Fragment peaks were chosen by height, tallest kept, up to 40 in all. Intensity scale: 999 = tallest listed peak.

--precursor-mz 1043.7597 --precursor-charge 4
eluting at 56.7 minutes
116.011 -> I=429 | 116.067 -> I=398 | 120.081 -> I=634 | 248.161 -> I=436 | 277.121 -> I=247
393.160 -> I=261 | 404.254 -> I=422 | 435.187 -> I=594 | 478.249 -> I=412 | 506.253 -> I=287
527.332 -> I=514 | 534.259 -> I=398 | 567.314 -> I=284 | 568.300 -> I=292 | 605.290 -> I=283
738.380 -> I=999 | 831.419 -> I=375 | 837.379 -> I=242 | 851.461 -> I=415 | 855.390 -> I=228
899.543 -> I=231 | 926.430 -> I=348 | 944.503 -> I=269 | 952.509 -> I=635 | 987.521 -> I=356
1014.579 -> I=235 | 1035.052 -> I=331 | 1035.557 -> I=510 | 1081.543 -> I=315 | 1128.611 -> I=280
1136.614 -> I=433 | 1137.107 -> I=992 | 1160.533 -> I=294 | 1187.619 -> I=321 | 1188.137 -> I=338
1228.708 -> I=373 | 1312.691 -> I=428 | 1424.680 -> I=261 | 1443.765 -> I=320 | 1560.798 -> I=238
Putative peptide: SAFEVASYAYAVAQQLGTTVTAVSFNADNNETLGNYGVTK
Confidence: 90%
Close rivals: none close
Modifications: none | Error: +1.8 ppm | Explained intensity: 45% | Bond coverage: 14 of 39 | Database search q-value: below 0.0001 | Protein's organism: Cellulophaga lytica
Peak annotations:
120.081: immonium F
248.161: y2
277.121: int FE
404.254: y4
435.187: b4
534.259: b5
567.314: y5
605.290: b6
738.380: y7
837.379: b8-H2O
851.461: y8
855.390: b8
926.430: b9
952.509: y9
1081.543: y10
1160.533: b11
1424.680: y13

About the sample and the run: Species in the dataset: Cellulophaga lytica and Pseudosulfitobacter pseudonitzschiae. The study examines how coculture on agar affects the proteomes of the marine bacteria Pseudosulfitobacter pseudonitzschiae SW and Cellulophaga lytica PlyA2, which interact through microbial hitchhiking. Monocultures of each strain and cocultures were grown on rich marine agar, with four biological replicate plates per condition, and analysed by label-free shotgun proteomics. Experimental condition: material: cells from agar colonies; medium: RMAR agar (1.2% agar). The sample was digested using trypsin. MS/MS on Orbitrap Exploris 480, fragmentation by HCD.